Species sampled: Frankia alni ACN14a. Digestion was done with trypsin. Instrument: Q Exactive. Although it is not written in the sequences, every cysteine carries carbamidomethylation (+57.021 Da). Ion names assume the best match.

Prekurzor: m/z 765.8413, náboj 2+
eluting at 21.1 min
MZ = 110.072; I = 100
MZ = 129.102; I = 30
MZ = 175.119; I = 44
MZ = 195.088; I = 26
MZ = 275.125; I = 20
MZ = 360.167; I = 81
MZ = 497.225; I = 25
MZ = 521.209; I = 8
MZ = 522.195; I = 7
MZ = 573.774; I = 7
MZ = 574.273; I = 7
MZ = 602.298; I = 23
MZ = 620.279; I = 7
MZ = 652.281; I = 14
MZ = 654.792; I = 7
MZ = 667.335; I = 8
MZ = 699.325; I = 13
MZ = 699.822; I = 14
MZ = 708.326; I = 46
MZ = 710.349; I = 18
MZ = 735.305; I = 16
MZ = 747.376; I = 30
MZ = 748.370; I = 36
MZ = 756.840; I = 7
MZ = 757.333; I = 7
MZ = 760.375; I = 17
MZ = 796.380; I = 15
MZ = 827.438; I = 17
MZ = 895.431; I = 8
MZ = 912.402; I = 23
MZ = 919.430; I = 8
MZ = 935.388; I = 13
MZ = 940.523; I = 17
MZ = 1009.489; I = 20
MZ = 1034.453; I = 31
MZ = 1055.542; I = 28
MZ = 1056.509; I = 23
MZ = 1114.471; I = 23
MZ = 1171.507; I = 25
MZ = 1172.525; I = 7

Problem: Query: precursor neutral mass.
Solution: 1529.668 Da; that is (m/z − 1.00728) times 2.

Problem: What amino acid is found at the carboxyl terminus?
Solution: The residue is phenylalanine (F).

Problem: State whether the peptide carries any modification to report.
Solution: Modifications to report: none.

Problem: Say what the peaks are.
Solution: 360.167 y3; 497.225 y4; 667.335 y6; 796.380 y7; 895.431 y8; 1009.489 y9; 573.774 y10++; 602.298 y11++; 708.326 y13++; 522.195 b5; 735.305 b7; 935.388 b9; 1034.453 b10; 1171.507 b11; 654.792 b12++; 699.325 y13-H2O++; 699.822 y13-NH3++; 756.840 prec-H2O++; 757.333 prec-NH3++; 195.088 int GH; 275.125 int HH; 521.209 int PDGHN; 620.279 int PDGHNV; 110.072 imm. H; 574.273 y10++ M+1

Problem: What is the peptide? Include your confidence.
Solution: {"DPDGHNVEAVHHGF": "confident"}

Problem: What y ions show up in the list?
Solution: y3, y4, y6, y7, y8, y9, y10, y11 and y13.